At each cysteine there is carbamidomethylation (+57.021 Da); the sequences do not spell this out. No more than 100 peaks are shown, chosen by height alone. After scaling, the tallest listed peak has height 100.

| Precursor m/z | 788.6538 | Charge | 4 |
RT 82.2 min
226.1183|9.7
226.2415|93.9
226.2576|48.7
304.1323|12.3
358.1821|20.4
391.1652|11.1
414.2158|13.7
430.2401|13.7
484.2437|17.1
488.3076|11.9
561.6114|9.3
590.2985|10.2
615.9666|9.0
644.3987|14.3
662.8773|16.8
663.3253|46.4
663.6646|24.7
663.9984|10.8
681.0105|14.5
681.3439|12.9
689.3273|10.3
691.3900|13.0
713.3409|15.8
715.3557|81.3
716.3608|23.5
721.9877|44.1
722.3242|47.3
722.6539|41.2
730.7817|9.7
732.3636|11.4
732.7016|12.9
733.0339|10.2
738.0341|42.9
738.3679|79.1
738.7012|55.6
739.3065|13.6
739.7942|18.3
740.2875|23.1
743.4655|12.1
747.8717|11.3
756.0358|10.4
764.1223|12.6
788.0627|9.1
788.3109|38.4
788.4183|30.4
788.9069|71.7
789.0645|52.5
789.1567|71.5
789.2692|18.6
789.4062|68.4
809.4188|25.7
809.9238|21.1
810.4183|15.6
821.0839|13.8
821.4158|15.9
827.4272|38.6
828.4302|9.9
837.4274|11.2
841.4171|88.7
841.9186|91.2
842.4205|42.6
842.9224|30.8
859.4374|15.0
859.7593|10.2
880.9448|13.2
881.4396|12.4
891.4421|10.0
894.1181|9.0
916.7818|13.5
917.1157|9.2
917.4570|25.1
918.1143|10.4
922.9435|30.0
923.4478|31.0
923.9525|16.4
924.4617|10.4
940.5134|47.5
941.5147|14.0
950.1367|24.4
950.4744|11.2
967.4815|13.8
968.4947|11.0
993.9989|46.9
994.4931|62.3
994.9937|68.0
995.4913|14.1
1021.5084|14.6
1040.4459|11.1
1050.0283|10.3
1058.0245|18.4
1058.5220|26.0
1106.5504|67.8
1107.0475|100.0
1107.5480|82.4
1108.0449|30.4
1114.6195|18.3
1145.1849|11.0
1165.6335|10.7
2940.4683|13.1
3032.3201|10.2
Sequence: SGISKPEQIPGAPESYFHDRPIITQNNR (probable)
Modifications: none; Molecular formula: C138H215N41O44; Precursor error: +0.5 ppm; Intensity explained: 33%; Neutral mass: 3150.586 Da
Matched peaks: 226.12 is int PGA; 414.22 is b8^2; 738.03 is y19^3; 738.37 is y19^3 isotope; 738.70 is y19^3 2nd isotope; 809.42 is b8-18; 810.42 is b8-18 isotope; 827.43 is b8; 828.43 is b8 isotope; 837.43 is y13^2; 880.94 is y14^2; 881.44 is y14^2 isotope; 940.51 is b9; 941.51 is b9 isotope; 994.00 is y16^2; 994.49 is y16^2 isotope; 994.99 is y16^2 2nd isotope; 995.49 is y16^2 3rd isotope; 1058.02 is y18^2; 1058.52 is y18^2 isotope; 1106.55 is y19^2; 1107.05 is y19^2 isotope; 1107.55 is y19^2 2nd isotope; 1108.04 is y19^2 3rd isotope; 1165.63 is b12

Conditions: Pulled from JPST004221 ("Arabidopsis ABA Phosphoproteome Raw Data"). Species sampled: Arabidopsis thaliana. The sample: strain: Col-0; genotype: wild type; material: root; treatment: abscisic acid (ABA); dose: 50 µM; time: 0 min; extract: phosphopeptide enrichment (HAMMOC). Enzyme: trypsin. For these measurements the instrument was Q Exactive and fragmentation was done by HCD.